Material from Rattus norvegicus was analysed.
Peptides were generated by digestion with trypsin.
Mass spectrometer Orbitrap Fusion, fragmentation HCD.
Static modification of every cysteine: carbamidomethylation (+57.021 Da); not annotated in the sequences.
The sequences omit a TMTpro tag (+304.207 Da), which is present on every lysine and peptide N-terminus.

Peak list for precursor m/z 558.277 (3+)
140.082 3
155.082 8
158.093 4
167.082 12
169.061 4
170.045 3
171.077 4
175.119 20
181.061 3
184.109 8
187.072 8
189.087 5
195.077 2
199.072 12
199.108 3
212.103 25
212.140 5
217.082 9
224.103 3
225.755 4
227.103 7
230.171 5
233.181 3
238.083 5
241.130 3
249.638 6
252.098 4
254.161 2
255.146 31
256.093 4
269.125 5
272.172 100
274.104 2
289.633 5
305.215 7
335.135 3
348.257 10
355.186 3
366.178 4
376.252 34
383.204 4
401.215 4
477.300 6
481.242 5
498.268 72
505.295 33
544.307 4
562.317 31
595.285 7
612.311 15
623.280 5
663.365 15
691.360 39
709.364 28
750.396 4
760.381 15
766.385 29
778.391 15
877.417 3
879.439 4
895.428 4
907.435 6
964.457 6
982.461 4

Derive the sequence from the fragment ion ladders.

From precursor m/z 558.277 and charge 3+, the neutral mass comes to 1671.809 Da.

Stepping through the y ions from the C-terminus, beginning from water plus a proton (19.018):
y1 175.119: +156.101 = R
y2 272.172: +97.053 = P
y3 401.215: +129.043 = E
y4 498.268: +97.053 = P
y5 612.311: +114.043 = N
y6 709.364: +97.053 = P
y7 766.385: +57.021 = G
y8 895.428: +129.043 = E
y9 982.461: +87.033 = S
Between the last y ion and the whole peptide (MH+): 690.36 = a gap, left open

In the b series, reading runs from the N-terminus and begins at a proton (1.007):
b1 376.252: +375.245 = A with the terminal +304.21
b2 505.295: +129.043 = E
b3 562.317: +57.022 = G
b4 691.360: +129.043 = E
b5 778.391: +87.031 = S
b6 907.435: +129.044 = E
b7 964.457: +57.022 = G

So the match is AEGESEGPNPEPR, and its mass works out to 1671.802 Da.

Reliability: 0.99
Peak annotations:
internal GP 155.08
y1-17 158.09
internal EG-18 169.06
y1 175.12
internal PN-28 184.11
internal EG 187.07
internal ES-28 189.09
internal ES-18 199.07
internal PE-28 199.11
internal PN 212.10
internal ES 217.08
internal PE 227.10
y4^2 249.64
y2-18 254.16
y2-17 255.15
internal GES-18 256.09
internal GPN 269.13
y2 272.17
internal GES 274.10
whole tag 305.22
a1 348.26
y6^2 355.19
internal GPNP 366.18
b1 376.25
y3-18 383.20
y3 401.22
a2 477.30
y4-17 481.24
y4 498.27
b2 505.30
b3-18 544.31
b3 562.32
y5-17 595.29
y5 612.31
a4 663.37
b4 691.36
y6 709.36
a5 750.40
b5-18 760.38
y7 766.39
b5 778.39
y8-18 877.42
a6 879.44
y8 895.43
b6 907.44
b7 964.46
y9 982.46